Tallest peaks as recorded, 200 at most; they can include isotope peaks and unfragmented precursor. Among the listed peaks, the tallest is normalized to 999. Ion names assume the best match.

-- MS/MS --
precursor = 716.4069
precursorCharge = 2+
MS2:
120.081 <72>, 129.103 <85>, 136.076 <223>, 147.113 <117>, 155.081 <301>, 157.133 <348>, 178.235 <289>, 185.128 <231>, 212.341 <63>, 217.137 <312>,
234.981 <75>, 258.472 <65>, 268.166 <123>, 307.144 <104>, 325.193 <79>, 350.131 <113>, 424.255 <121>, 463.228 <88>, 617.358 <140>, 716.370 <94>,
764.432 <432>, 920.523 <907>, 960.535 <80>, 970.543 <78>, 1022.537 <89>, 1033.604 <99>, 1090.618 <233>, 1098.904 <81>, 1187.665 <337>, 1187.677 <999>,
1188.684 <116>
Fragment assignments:
mz,ion
120.081,F immonium
129.103,y1-H2O
147.113,y1
155.081,PG internal
157.133,AI-CO internal
185.128,AI internal
217.137,a2
268.166,LPG internal
424.255,PGIGV internal
617.358,y7
764.432,y8
920.523,y10
1033.604,y11
1090.618,y12
1187.677,y13
1188.684,y13 M+1
Proposed peptide: MLPGIGVFGTGAIAK
Probability correct: 0.99
Modifications: none
Elemental formula: C66H110N16O17S
Share of listed intensity explained: 71%
Cleavages seen: 7 of 14
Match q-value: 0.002
Measured neutral mass: 1430.799 Da

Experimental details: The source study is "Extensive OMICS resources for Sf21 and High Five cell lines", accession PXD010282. Organisms in this study: Spodoptera frugiperda and Trichoplusia ni. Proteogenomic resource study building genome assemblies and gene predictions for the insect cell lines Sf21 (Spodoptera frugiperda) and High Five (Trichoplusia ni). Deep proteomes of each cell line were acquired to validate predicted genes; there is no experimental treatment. Enzymatic digestion was performed using trypsin. These are deconvoluted peaks, so an ion of higher charge, the precursor included, can appear at its 1+ m/z.